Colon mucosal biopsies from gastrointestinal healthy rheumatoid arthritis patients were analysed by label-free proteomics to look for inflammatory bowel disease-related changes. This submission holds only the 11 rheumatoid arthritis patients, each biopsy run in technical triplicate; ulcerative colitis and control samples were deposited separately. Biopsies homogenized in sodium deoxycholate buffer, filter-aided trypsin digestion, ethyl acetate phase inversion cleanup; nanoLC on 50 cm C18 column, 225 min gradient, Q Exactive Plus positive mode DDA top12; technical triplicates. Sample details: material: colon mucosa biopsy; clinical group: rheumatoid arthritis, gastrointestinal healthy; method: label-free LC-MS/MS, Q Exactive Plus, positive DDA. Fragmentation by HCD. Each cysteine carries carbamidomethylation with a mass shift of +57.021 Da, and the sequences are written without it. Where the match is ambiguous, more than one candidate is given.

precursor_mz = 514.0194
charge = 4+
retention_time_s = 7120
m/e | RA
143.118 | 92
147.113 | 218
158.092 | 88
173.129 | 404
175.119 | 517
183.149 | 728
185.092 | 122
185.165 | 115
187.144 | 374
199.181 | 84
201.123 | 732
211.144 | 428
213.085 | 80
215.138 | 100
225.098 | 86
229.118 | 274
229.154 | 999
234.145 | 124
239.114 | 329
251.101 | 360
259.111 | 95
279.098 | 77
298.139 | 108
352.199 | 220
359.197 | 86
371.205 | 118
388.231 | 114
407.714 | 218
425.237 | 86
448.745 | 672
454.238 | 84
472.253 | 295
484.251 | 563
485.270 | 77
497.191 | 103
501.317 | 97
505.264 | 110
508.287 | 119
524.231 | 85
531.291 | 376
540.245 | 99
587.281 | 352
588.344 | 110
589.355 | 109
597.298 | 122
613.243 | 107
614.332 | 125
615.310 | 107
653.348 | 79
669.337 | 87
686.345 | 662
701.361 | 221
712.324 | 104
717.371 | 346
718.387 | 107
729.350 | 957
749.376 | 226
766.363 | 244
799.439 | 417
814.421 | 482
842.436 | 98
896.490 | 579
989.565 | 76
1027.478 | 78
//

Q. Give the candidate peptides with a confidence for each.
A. N(+0.98)LRETNLDSLPLVDTHSK (0.90); alternatively NLRETN(+0.98)LDSLPLVDTHSK (0.10)
Localization is not certain.

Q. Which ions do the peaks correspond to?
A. y1 at 147.113, a2 at 201.123, b2 at 229.118, y2 at 234.145, y3 at 371.205, internal PLVD at 425.237, y8^2+ at 448.745, y4-H2O at 454.238, y4 at 472.253, y5 at 587.281, b5-H2O at 597.298, b5 at 615.310, y6 at 686.345, a6 at 701.361, b6-NH3 at 712.324, b6 at 729.350, y7 at 799.439, b7 at 842.436, y8 at 896.490, b9-NH3 at 1027.478

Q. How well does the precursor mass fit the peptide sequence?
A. theoretical_mz=514.0195; error=-0.1 ppm.